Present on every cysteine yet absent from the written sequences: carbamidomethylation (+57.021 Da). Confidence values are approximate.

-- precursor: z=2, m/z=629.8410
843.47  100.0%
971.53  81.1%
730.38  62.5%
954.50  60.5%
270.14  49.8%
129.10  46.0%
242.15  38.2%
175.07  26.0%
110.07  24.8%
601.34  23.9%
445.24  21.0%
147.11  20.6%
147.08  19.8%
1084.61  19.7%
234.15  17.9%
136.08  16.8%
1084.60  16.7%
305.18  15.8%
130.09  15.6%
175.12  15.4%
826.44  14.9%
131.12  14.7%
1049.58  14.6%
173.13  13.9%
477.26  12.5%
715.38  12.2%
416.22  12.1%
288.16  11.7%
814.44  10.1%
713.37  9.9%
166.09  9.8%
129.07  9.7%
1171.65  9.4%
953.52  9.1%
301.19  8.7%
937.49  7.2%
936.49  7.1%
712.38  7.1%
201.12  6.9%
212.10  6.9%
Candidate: SSLQIERPNSK (very strong)
Modified residues: none
Formula: C52H91N17O19
Calculated monoisotopic mass: 1257.6677 Da
Cleavages seen: 9 of 10
Annotated peaks:
147.11 → y(1)
234.15 → y(2)
445.24 → y(4)
601.34 → y(5)
730.38 → y(6)
843.47 → y(7)
971.53 → y(8)
1084.61 → y(9)
1171.65 → y(10)
175.07 → b(2)
288.16 → b(3)
416.22 → b(4)
814.44 → b(7)
129.10 → y(1)-18
130.09 → y(1)-17
712.38 → y(6)-18
713.37 → y(6)-17
826.44 → y(7)-17
953.52 → y(8)-18
954.50 → y(8)-17
477.26 → y(8)-18^2
270.14 → b(3)-18
147.08 → a(2)
173.13 → internal SL-28
201.12 → internal SL
212.10 → internal PN
242.15 → internal LQ

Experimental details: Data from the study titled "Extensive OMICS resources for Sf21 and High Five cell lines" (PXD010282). The study covers Spodoptera frugiperda and Trichoplusia ni. The sample: strain: Sf21; material: cells; extract: tryptic peptides, high pH reversed-phase prefractionated; method: MaxQuant Andromeda peak list, HCD FTMS. Proteins were subjected to digestion with trypsin. Note that fragments of known charge are reported as if singly charged.